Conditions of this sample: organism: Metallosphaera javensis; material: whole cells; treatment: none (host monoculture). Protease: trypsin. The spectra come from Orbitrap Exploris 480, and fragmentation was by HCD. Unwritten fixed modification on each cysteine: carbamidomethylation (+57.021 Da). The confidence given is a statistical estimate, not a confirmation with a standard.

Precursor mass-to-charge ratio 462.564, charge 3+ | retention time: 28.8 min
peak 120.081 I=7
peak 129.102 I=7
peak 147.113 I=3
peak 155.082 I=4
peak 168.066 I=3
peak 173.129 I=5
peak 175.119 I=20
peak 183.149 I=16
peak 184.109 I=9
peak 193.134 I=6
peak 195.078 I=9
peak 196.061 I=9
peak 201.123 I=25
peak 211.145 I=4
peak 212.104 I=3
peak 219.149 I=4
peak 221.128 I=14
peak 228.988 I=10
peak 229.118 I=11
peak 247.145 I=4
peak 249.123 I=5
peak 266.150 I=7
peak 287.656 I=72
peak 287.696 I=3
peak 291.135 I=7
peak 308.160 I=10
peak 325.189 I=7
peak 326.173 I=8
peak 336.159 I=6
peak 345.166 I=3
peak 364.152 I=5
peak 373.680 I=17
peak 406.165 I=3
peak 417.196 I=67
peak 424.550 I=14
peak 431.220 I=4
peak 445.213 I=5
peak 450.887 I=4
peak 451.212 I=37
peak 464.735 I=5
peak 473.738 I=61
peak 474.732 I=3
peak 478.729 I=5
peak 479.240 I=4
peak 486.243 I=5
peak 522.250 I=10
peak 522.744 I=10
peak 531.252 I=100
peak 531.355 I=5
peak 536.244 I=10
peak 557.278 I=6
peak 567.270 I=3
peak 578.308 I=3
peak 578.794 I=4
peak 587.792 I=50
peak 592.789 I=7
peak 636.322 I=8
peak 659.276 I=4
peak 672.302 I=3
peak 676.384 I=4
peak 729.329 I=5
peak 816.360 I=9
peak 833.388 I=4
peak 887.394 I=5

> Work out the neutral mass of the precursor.
Using (m/z − 1.00728) × 3, the mass is 1384.670 Da.

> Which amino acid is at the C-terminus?
R, arginine.

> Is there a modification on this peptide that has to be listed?
No modifications to list.

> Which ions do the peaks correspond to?
* 173.129 = internal-LS-CO
* 175.119 = y1
* 183.149 = internal-PL-CO
* 184.109 = a2
* 195.078 = b2-NH3
* 201.123 = internal-LS
* 211.145 = internal-PL
* 212.104 = b2
* 229.118 = internal-LD
* 287.656 = y5++
* 308.160 = b3-NH3
* 325.189 = b3
* 326.173 = internal-PLD
* 345.166 = y6++
* 373.680 = y7++
* 417.196 = y8++
* 424.550 = y12+++
* 464.735 = y9-H2O++
* 473.738 = y9++
* 486.243 = y4-NH3
* 522.250 = y10-H2O++
* 522.744 = y10-NH3++
* 531.252 = y10++
* 557.278 = y5-NH3
* 578.794 = y11-H2O++
* 587.792 = y11++
* 636.322 = y12++
* 672.302 = y6-NH3
* 729.329 = y7-NH3
* 816.360 = y8-NH3
* 833.388 = y8

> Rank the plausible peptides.
NPLDLSGDAGRDR (confidence 99%)